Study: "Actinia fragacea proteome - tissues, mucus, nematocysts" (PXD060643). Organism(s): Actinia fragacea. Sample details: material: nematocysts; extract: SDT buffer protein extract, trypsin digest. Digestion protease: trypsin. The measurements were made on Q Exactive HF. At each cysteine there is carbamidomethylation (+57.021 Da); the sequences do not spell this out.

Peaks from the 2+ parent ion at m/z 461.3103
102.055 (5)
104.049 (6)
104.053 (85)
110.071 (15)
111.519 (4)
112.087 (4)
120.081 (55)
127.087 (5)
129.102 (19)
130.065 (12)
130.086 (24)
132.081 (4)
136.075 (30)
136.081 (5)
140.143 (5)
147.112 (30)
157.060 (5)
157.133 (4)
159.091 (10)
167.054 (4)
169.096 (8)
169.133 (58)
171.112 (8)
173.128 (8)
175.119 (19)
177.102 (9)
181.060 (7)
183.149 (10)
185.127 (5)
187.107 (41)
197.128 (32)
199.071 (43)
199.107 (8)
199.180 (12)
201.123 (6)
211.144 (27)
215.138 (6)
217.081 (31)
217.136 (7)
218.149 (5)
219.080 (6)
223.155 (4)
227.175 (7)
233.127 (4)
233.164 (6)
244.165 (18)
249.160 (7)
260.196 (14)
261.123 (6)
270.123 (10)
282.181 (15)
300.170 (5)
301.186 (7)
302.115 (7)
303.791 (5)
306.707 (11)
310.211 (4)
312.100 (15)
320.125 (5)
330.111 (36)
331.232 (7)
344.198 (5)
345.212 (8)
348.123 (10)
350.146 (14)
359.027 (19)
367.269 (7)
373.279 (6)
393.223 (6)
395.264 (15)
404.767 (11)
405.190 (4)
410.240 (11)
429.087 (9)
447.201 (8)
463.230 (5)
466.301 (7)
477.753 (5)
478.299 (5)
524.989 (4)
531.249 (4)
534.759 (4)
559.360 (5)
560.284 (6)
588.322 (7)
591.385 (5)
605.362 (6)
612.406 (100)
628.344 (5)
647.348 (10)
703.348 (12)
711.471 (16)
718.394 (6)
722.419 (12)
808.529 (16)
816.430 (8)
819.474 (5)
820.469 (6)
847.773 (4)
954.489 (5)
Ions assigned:
ion	m/z
y1-H2O	129.102
y1-NH3	130.086
y1	147.112
a2	183.149
y2-NH3	201.123
b2	211.144
y2	218.149
internal-PAL	282.181
y6++	306.707
b3	310.211
y3	331.232
internal-PALI	395.264
y8++	404.767
internal-PALIA	466.301
b5	478.299
b6	591.385
y6	612.406
y7	711.471
y8	808.529
Suggested sequence: IPVPALIAK - low, 50% / LPVPALIAK - low, 50%
The I/L forms fit the peaks equally well.
Observed mass: 920.606 Da